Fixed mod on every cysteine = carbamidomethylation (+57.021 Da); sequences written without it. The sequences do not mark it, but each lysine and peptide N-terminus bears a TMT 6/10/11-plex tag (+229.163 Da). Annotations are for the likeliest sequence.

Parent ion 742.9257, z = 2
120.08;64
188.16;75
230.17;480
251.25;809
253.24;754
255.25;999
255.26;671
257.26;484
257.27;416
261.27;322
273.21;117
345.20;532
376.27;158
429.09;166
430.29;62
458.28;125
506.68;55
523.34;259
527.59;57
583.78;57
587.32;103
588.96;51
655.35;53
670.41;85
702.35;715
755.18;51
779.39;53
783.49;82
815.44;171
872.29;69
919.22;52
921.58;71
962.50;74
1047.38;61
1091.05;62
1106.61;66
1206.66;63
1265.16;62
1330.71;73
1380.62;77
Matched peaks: 376.27: y1 | 523.34: y2 | 670.41: y3 | 783.49: y4 | 345.20: b1 | 458.28: b2 | 587.32: b3 | 702.35: b4 | 815.44: b5 | 962.50: b6 | 430.29: a2 | 120.08: immonium F | 230.17: tag ion
Peptide call: DLEDLFFK (almost certain, 99%)
Mods: only the fixed ones | Formula: C65[13C]8H111N11[15N]2O19 | Backbone bonds with an ion: 7 of 7 | Source protein: Serine/arginine-rich splicing factor 9 (A0A3Q2EHH1) | Residues: 19-26 | Residues whose order the peaks leave open: none

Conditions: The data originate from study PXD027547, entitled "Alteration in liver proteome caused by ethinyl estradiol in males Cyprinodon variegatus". Source species: Cyprinodon variegatus. Recorded for this sample: run type: fraction series; material: liver; sex: male; TMT mix: 5 ethinyl estradiol 100 ng/L pools and 5 solvent control (DMSO) pools; time: 7 days exposure. Enzyme used for proteolysis: trypsin. Data acquired on LTQ Orbitrap Elite.